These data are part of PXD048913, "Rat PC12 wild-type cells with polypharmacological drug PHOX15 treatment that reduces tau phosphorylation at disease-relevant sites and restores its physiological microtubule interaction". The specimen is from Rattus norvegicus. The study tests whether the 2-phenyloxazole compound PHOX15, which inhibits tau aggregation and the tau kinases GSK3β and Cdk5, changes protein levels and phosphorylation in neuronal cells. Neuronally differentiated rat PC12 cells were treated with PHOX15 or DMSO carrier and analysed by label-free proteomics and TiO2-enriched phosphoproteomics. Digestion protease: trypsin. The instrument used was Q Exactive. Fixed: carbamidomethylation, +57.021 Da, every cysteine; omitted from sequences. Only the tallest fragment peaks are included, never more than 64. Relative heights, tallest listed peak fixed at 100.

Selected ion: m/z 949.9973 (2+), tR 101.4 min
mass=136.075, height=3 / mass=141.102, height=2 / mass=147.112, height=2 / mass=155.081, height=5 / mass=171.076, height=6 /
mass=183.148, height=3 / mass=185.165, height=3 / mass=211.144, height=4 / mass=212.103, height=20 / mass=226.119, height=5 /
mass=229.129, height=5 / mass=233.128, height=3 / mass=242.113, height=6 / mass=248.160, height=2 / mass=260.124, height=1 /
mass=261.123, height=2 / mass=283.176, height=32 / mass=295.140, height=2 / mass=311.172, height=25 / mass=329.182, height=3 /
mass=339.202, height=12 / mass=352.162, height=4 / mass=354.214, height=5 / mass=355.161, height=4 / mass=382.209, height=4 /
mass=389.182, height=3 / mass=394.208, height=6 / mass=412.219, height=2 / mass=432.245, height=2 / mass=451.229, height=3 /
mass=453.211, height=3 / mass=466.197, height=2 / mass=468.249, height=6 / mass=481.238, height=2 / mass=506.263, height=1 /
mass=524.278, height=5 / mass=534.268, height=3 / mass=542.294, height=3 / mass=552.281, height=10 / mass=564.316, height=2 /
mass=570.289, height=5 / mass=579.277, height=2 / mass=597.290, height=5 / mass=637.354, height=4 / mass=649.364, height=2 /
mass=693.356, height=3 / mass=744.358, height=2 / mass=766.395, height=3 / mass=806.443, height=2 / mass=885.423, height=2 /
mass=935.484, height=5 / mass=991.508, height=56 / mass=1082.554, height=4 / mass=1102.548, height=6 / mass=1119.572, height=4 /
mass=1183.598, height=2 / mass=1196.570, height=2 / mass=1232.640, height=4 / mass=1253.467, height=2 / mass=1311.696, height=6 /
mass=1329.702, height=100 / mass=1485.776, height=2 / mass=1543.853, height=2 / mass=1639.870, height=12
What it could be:
1. TSAPGGVPLQPQELEFTK: 0.99
Modifications: none
Molecular formula: C85H135N21O28
Calculated monoisotopic mass: 1897.9785 Da
Error: +0.8 ppm
Protein match: Cytochrome b-c1 complex subunit 2, mitochondrial (Uqcrc2, P32551)
Protein's organism: Rattus norvegicus
Precursor neutral mass: 1897.980 Da
Marked peaks: y1 (147.112); int PG (155.081); b2-H2O (171.076); int PL-CO (183.148); int PL (211.144); int PGG (212.103); int QP (226.119); b3-H2O (242.113); y2 (248.160); b3 (260.124); int PGGV (311.172); int PLQ (339.202); int PQE (355.161); b6-H2O (453.211); y4-H2O (506.263); y4 (524.278); a7 (542.294); b7-H2O (552.281); int PLQPQ (564.316); b7 (570.289); int PQELE (597.290); y5 (637.354); int PLQPQE (693.356); int PQELEF (744.358); y6 (766.395); y8 (991.508); y9-NH3 (1102.548); y9 (1119.572); y10 (1232.640); y11-H2O (1311.696); y11 (1329.702); y13 (1485.776); y15 (1639.870)